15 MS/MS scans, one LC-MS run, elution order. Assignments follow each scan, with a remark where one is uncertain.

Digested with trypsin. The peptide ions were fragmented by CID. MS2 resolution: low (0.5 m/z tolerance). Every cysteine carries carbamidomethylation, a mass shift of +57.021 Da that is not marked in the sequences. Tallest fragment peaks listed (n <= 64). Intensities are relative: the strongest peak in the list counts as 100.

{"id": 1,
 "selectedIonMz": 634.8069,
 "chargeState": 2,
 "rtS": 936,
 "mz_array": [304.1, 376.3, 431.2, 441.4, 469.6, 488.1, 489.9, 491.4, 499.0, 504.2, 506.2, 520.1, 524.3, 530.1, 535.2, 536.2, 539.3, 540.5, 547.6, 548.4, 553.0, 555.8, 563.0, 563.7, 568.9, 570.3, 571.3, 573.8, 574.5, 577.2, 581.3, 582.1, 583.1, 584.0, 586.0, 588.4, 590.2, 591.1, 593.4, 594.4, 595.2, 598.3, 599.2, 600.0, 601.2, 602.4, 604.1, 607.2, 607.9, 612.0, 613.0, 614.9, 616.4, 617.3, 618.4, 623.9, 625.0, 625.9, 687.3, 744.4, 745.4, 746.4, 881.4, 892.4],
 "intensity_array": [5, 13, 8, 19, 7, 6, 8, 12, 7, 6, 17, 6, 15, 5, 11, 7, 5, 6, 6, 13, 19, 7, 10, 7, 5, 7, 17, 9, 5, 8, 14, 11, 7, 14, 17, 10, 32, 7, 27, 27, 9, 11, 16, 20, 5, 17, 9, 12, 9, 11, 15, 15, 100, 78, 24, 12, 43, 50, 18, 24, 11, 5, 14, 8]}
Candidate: TAVDHGPVDNSR at M+1 99%
Modifications: none
Intensity explained: 27%
Matched peaks: 376.3: y3, 590.2: y5, 687.3: y6, 744.4: y7, 881.4: y8, 441.4: y8^2, 548.4: y10^2, 584.0: y11^2, 524.3: b5, 581.3: b6, 892.4: b9, 506.2: b5-H2O, 625.0: precursor-H2O^2, 591.1: y5+i, 745.4: y7+i

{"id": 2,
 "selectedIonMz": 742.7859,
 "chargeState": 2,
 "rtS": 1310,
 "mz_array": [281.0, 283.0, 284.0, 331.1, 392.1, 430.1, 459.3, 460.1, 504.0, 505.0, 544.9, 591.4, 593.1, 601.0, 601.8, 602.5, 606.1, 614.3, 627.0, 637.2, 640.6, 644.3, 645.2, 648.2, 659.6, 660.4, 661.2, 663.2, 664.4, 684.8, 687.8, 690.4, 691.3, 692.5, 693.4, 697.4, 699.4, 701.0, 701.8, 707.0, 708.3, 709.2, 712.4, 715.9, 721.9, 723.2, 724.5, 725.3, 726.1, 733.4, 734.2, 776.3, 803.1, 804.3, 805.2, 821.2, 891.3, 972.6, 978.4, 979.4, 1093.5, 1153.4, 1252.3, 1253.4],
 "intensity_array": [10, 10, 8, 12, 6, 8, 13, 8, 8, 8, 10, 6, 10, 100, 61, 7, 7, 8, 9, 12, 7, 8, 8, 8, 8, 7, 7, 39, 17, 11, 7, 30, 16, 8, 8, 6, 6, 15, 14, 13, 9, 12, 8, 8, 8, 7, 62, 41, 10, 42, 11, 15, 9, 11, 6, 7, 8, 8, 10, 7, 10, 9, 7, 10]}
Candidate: CACNSDIGCDPSK at M+1 99%
Modifications: only the fixed ones
Intensity explained: 28%
Matched peaks: 331.1: y3, 606.1: y5, 663.2: y6, 776.3: y7, 891.3: y8, 978.4: y9, 1252.3: y11, 627.0: y11^2, 392.1: b3, 593.1: b5, 708.3: b6, 821.2: b7, 1153.4: b10, 645.2: y6-H2O, 803.1: b7-H2O, 804.3: b7-NH3, 733.4: precursor-H2O^2, 664.4: y6+i, 805.2: b7-NH3+i, 979.4: y9+i

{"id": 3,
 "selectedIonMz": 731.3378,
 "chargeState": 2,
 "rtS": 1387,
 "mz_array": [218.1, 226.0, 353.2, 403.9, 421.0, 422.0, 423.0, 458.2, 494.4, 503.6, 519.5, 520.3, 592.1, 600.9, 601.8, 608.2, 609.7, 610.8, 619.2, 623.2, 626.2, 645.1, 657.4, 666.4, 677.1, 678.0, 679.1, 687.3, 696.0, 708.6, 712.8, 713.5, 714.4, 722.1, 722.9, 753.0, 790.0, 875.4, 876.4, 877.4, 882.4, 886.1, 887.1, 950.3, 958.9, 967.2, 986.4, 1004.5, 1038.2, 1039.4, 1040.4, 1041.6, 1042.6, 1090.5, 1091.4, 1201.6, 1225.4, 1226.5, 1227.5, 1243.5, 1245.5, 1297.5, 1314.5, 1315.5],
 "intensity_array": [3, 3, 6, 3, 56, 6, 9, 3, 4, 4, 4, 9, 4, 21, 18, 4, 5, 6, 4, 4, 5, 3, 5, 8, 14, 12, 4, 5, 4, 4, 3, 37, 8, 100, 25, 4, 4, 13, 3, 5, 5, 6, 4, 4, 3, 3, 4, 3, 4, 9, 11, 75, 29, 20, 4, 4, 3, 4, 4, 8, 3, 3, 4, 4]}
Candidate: EIQSQHDEFEAK at M+1 99%
Modifications: none
Intensity explained: 35%
Matched peaks: 218.1: y2, 494.4: y4, 623.2: y5, 875.4: y7, 1090.5: y9, 609.7: y10^2, 666.4: y11^2, 458.2: b4, 1243.5: b10, 986.4: y8-NH3, 1201.6: y10-NH3, 600.9: y10-H2O^2, 353.2: b3-H2O, 950.3: b8-NH3, 1225.4: b10-H2O, 1226.5: b10-NH3, 1297.5: b11-NH3, 722.1: precursor-H2O^2, 876.4: y7+i, 1091.4: y9+i, 1227.5: b10-NH3+i

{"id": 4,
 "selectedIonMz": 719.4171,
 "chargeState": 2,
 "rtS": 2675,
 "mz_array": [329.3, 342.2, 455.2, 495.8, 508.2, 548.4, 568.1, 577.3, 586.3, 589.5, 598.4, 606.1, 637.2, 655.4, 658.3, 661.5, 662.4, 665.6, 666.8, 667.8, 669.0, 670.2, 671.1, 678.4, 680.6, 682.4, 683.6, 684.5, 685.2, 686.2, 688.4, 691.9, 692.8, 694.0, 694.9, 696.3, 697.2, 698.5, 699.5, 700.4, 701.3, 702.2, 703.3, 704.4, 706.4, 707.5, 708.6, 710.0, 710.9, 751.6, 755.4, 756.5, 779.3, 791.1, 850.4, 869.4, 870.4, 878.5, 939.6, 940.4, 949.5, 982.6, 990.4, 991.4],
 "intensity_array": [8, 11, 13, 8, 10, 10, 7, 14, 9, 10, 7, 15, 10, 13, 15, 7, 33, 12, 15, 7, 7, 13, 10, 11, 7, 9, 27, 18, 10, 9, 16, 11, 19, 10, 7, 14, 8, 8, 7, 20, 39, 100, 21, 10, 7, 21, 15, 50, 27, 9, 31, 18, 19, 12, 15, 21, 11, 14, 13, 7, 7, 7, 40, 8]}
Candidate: LIDILNPSNKPGR at M+1 99%
Modifications: none
Intensity explained: 28%
Matched peaks: 329.3: y3, 658.3: y6, 755.4: y7, 869.4: y8, 982.6: y9, 548.4: y10^2, 606.1: y11^2, 662.4: y12^2, 342.2: b3, 455.2: b4, 568.1: b5, 682.4: b6, 779.3: b7, 710.0: precursor-H2O^2, 756.5: y7+i, 870.4: y8+i

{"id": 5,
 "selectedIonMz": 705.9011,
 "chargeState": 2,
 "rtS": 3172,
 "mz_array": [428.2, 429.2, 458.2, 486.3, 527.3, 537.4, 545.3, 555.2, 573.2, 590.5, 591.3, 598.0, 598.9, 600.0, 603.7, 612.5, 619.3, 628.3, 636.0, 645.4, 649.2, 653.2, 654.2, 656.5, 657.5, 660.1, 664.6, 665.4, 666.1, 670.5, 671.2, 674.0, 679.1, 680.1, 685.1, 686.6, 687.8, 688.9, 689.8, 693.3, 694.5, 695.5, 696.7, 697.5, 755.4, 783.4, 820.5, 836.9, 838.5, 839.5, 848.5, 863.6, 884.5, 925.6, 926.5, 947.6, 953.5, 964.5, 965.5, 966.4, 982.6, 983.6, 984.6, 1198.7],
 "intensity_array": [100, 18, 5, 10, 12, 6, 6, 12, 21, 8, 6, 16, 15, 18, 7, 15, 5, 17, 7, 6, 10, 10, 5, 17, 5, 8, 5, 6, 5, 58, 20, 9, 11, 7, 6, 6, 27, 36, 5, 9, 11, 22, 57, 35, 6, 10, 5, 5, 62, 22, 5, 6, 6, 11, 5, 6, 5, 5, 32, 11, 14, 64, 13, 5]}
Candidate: VLN(deam)TGSPITVPVGR 95%
Modifications: deamidation on N3
Mass error: -0.1 ppm
Intensity explained: 61%
Matched peaks: 428.2: y4, 527.3: y5, 628.3: y6, 838.5: y8, 925.6: y9, 982.6: y10, 1198.7: y12, 600.0: y12^2, 656.5: y13^2, 429.2: b4, 486.3: b5, 573.2: b6, 670.5: b7, 783.4: b8, 884.5: b9, 983.6: b10, 820.5: y8-H2O, 964.5: y10-H2O, 555.2: b6-H2O, 458.2: a5, 545.3: a6, 755.4: a8, 965.5: b10-H2O or y10-NH3, 696.7: precursor-H2O^2, 839.5: y8+i, 926.5: y9+i, 984.6: b10+i

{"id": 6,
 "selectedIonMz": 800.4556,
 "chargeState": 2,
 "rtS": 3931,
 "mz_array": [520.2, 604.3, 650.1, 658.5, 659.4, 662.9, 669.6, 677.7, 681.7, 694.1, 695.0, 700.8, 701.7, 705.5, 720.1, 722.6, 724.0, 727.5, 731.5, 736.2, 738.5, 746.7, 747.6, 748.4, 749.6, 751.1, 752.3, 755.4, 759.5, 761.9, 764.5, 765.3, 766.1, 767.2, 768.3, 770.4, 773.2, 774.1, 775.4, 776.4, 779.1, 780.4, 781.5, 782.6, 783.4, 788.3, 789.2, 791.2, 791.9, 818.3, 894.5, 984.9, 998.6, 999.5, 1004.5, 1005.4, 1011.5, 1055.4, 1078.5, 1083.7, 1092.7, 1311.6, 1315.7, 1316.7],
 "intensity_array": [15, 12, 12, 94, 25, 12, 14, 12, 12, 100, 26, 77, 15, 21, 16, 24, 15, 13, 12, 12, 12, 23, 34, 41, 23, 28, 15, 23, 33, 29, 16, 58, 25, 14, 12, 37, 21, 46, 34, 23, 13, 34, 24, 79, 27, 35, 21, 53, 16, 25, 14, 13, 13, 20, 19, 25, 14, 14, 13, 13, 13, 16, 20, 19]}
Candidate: LVAPDVSVLTSDAAIK at M+1 50%
Matched peaks: 604.3: y6, 705.5: y7, 818.3: y8, 1004.5: y10, 1315.7: y13, 658.5: y13^2, 694.1: y14^2, 894.5: b9, 791.2: precursor-H2O^2, 1316.7: y13+i

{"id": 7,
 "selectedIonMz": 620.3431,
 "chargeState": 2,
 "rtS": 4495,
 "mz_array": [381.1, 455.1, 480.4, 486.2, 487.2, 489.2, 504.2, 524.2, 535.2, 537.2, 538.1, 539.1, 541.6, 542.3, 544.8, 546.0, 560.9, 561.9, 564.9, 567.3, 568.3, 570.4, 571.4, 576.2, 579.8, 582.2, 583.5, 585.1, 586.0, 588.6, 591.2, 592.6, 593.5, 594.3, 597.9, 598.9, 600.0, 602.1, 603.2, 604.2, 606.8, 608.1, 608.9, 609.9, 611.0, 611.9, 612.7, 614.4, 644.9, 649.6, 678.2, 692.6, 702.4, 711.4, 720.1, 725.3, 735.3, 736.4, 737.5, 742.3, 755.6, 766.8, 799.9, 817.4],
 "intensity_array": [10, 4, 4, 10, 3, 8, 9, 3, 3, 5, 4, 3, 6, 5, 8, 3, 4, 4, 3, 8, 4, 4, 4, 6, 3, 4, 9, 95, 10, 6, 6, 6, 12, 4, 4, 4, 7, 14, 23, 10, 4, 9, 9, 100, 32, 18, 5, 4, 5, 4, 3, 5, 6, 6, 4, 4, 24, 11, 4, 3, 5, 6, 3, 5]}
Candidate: GVFTVVVDAFGK at M+1 95%
Modifications: none
Intensity explained: 33%
Matched peaks: 537.2: y5, 735.3: y7, 504.2: b5, 603.2: b6, 702.4: b7, 486.2: b5-H2O, 585.1: b6-H2O, 487.2: b5-H2O+i, 586.0: b6-H2O+i, 604.2: b6+i, 736.4: y7+i

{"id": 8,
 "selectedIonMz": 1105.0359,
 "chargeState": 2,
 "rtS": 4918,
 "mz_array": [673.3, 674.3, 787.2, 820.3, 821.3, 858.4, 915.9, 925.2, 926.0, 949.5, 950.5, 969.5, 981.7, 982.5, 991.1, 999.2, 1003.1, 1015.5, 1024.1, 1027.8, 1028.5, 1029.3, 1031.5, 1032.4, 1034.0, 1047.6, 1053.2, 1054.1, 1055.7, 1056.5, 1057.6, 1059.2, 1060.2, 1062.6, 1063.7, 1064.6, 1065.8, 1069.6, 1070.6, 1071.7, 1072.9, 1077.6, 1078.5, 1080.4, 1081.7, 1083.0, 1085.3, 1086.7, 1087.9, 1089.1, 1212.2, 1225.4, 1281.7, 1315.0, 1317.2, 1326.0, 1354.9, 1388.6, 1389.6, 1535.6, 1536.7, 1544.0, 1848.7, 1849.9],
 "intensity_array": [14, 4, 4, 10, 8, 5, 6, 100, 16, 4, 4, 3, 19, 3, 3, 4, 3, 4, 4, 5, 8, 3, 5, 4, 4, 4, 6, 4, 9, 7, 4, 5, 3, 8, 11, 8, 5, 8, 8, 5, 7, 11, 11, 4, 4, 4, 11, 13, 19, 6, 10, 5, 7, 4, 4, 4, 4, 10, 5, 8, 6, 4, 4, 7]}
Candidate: FVIPGDSSDLDLEFPQCLR at M+1 90%
Modifications: only the fixed ones
Intensity explained: 38%
Matched peaks: 673.3: y5, 820.3: y6, 949.5: y7, 1062.6: y8, 925.2: y16^2, 981.7: y17^2, 1031.5: b10, 1388.6: b13, 1535.6: b14, 674.3: y5+i, 1032.4: b10+i, 1389.6: b13+i, 1536.7: b14+i

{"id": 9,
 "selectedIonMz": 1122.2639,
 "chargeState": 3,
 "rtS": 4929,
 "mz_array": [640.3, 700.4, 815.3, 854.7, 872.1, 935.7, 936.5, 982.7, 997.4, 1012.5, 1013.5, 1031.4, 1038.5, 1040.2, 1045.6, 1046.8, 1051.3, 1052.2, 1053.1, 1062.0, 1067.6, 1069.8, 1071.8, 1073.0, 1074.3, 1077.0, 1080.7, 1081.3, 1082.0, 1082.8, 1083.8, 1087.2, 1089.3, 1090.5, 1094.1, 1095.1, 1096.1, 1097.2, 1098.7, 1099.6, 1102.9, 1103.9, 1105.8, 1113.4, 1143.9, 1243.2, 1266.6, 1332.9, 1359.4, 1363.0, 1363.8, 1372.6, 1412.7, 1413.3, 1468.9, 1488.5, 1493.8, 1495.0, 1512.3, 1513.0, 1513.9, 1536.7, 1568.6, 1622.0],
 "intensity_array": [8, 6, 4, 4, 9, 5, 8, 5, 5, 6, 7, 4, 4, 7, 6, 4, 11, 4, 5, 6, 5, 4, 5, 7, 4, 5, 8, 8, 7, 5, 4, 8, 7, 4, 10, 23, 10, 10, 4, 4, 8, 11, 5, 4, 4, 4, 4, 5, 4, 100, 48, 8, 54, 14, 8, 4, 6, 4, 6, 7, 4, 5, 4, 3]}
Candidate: VLQSLVPILDQSTVKPCLVELSEDPDVDVR at M+1 90%
Modifications: only the fixed ones
Intensity explained: 40%
Matched peaks: 700.4: y6, 815.3: y7, 1031.4: y9, 872.1: y15^2, 1363.0: y24^2, 1412.7: y25^2, 1512.3: y27^2, 1051.3: y28^3, 640.3: b6, 1493.8: b14, 1622.0: b15, 1332.9: b24^2, 1488.5: b27^2, 1013.5: y9-H2O, 1495.0: b14+i

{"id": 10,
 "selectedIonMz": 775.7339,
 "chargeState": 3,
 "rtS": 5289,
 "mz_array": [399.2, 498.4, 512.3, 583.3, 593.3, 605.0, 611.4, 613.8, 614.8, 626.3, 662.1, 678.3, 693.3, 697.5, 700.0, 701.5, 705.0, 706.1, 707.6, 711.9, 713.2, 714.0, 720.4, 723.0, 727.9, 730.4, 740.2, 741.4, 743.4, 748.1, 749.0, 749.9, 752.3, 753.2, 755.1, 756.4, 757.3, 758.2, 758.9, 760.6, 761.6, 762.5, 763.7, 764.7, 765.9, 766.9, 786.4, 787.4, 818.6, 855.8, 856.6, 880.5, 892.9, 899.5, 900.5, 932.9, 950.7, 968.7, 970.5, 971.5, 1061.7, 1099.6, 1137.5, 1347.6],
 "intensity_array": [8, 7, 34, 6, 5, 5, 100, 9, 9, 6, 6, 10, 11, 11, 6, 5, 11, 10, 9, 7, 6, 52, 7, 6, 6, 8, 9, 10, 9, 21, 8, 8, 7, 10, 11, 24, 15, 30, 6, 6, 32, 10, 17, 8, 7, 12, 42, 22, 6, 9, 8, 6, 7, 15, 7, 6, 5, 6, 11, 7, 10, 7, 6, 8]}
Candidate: N(deam)GALHYIDTIQQALPDIAWGK 80%
Matched peaks: 786.4: y7, 899.5: y8, 970.5: y9, 613.8: y11^2, 1099.6: b10, 678.3: b12^2, 714.0: b13^2, 932.9: b17^2, 1061.7: b19^2, 752.3: b7-H2O, 753.2: b7-NH3, 705.0: b13-H2O^2, 761.6: b14-H2O^2, 787.4: y7+i, 900.5: y8+i, 971.5: y9+i

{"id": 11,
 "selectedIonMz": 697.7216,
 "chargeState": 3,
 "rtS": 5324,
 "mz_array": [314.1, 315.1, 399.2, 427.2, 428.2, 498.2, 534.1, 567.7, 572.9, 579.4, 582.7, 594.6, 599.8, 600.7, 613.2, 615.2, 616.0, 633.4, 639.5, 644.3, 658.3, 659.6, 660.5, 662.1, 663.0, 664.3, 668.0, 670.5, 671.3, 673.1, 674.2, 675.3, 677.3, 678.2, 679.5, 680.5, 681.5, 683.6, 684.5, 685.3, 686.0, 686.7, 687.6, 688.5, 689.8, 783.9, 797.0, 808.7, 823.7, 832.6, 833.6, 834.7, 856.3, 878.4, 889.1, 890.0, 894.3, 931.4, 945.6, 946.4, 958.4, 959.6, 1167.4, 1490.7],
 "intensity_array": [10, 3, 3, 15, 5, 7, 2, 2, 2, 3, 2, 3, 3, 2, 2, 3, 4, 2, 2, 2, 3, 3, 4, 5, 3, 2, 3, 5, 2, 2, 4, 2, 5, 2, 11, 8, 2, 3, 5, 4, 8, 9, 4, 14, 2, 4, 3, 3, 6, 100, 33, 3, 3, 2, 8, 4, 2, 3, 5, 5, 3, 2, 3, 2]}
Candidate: SLLIPPAPLTACGDWPLLR at M+1 90%
Modifications: only the fixed ones
Intensity explained: 43%
Matched peaks: 498.2: y4, 684.5: y5, 856.3: y7, 783.9: y14^2, 832.6: y15^2, 889.1: y16^2, 945.6: y17^2, 314.1: b3, 427.2: b4, 797.0: b15^2, 958.4: b18^2, 428.2: b4+i

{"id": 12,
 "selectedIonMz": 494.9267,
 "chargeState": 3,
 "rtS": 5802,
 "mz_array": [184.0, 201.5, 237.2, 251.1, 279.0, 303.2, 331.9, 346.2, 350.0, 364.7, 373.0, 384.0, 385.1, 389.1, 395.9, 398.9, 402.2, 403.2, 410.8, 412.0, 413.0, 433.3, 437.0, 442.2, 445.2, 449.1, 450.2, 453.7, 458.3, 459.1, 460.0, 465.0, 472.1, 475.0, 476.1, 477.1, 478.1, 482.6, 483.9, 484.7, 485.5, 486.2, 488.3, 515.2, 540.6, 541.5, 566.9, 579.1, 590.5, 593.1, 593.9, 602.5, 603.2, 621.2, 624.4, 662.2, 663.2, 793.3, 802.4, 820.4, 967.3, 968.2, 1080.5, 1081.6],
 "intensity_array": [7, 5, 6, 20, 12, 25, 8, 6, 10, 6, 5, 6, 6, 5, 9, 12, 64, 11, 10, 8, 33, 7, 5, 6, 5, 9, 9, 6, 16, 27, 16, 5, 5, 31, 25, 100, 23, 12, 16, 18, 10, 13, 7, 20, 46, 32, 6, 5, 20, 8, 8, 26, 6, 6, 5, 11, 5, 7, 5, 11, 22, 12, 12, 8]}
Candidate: DYADILEFLVQR at M+1 99%
Modifications: none
Intensity explained: 45%
Matched peaks: 303.2: y2, 402.2: y3, 515.2: y4, 662.2: y5, 566.9: y9^2, 602.5: y10^2, 279.0: b2, 350.0: b3, 465.0: b4, 346.2: b6^2, 820.4: b7, 410.8: b7^2, 967.3: b8, 484.7: b8^2, 1080.5: b9, 540.6: b9^2, 590.5: b10^2, 385.1: y3-NH3, 475.0: b8-H2O^2, 251.1: a2, 403.2: y3+i, 663.2: y5+i, 968.2: b8+i, 1081.6: b9+i

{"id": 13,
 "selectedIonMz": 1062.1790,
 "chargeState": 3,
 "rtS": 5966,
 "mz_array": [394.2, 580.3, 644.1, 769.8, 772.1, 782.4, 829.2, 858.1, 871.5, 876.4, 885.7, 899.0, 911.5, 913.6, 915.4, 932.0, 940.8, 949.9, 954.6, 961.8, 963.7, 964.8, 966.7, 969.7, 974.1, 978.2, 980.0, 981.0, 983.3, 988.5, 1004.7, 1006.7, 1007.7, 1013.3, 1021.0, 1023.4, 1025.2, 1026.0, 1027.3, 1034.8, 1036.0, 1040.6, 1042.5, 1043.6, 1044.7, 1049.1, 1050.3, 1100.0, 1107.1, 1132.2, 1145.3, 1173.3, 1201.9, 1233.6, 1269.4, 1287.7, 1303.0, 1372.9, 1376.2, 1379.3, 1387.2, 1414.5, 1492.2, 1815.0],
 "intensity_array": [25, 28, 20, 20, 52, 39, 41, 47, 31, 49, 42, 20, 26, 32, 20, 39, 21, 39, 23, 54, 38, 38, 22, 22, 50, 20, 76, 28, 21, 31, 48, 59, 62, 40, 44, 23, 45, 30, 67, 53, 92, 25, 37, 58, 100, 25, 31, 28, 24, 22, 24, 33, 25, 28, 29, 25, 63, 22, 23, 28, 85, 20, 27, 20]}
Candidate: LIGSGQTNTLANVCNLLGALMMEDSSVCSK at M+1 70% / LIGSGQTN(deam)TLANVCNLLGALMMEDSSVCSK 15%
The extra dalton could be deamidation or an isotope peak.
Matched peaks for the leading candidate: 394.2: y3, 580.3: y5, 782.4: y7, 911.5: y8, 1042.5: y9, 1173.3: y10, 644.1: y11^2, 1414.5: y13, 1007.7: y18^2, 1100.0: y20^2, 829.2: b16^2, 885.7: b17^2, 949.9: b19^2, 1201.9: b23^2, 1303.0: b25^2, 940.8: b19-H2O^2

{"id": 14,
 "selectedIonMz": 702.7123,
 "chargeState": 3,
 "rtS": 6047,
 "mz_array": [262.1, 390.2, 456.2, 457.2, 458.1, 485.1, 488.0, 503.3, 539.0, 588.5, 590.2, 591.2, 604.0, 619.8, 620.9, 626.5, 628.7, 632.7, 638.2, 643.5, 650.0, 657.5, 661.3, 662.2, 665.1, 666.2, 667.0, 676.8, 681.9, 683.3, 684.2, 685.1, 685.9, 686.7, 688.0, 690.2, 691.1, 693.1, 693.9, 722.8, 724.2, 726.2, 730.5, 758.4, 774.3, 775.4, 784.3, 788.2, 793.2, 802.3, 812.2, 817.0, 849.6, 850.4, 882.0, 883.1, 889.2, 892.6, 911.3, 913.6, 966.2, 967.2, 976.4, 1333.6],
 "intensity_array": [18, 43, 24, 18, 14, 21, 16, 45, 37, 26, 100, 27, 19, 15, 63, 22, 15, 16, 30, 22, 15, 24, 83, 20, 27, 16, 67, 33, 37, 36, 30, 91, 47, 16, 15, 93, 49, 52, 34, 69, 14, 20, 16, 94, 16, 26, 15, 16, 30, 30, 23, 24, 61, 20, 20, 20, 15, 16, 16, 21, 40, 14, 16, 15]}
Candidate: ASALLTVQTLMSDLASLQSR at M+1 99%
Modifications: none
Intensity explained: 38%
Matched peaks: 262.1: y2, 390.2: y3, 503.3: y4, 590.2: y5, 661.3: y6, 774.3: y7, 889.2: y8, 976.4: y9, 882.0: y16^2, 456.2: b5, 784.3: b8, 722.8: b14^2, 758.4: b15^2, 802.3: b16^2, 966.2: b19^2, 657.5: b13-H2O^2, 849.6: b17-H2O^2, 913.6: b18-H2O^2, 591.2: y5+i, 662.2: y6+i

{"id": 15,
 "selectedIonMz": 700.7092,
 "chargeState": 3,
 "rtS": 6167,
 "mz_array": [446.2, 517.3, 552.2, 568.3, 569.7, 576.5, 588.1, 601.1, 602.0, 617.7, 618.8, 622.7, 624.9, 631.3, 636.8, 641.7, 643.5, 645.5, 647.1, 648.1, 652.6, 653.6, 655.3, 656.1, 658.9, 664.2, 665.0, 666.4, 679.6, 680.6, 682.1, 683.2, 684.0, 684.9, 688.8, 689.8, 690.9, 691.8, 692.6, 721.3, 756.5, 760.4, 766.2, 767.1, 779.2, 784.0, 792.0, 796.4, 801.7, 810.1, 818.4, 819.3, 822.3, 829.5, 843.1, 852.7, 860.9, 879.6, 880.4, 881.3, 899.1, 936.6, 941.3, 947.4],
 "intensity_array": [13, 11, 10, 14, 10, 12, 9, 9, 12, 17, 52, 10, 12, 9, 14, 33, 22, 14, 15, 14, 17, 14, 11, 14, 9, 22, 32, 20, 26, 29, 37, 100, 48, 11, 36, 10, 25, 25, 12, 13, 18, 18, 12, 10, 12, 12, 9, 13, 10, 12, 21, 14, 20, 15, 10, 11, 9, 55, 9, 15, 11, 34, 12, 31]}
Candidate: DLLDILLDKLEDDAAAEVK at M+1 99%
Modifications: none
Intensity explained: 30%
Matched peaks: 446.2: y4, 517.3: y5, 818.4: y8, 947.4: y9, 879.6: y16^2, 683.2: b6, 796.4: b7, 641.7: b11^2, 792.0: b14^2, 756.5: b13^2 or y14-H2O^2, 684.0: b6+i, 819.3: y8+i